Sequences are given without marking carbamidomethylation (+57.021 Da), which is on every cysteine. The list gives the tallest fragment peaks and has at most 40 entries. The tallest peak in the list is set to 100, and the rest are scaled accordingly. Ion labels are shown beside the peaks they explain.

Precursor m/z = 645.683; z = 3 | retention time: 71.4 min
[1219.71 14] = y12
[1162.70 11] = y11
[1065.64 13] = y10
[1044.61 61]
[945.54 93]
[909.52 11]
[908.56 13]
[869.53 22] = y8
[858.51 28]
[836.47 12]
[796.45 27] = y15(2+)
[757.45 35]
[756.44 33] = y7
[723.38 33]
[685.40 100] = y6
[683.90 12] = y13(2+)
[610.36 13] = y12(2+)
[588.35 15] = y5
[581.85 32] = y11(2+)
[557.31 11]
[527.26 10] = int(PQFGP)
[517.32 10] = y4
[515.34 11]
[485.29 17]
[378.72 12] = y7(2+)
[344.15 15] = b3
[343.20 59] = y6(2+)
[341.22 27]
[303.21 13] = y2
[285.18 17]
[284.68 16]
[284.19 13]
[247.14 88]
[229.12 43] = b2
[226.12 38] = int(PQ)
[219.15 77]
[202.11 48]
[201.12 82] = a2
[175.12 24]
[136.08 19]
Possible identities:
  DLDPQFGPPVLAPAVDRK: 99%
Mods: none | Formula: C88H139N23O26 | Intensity explained: 47% | Protein: Glutaredoxin 2 (Esi_0256_0009, D7FTR2) | Protein positions: 92-109 | Organism: Ectocarpus siliculosus | Precursor neutral mass: 1934.027 Da | Termini: one end was not made by the enzyme

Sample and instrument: Taxonomy: Ectocarpus siliculosus. Experimental condition: strain: Ec32; material: histones from isolated nuclei; extract: acid-extracted histones, SDS-PAGE gel band, protease digest. Proteolysis was carried out with trypsin. Acquisition details: instrument Q Exactive HF-X, fragmentation HCD.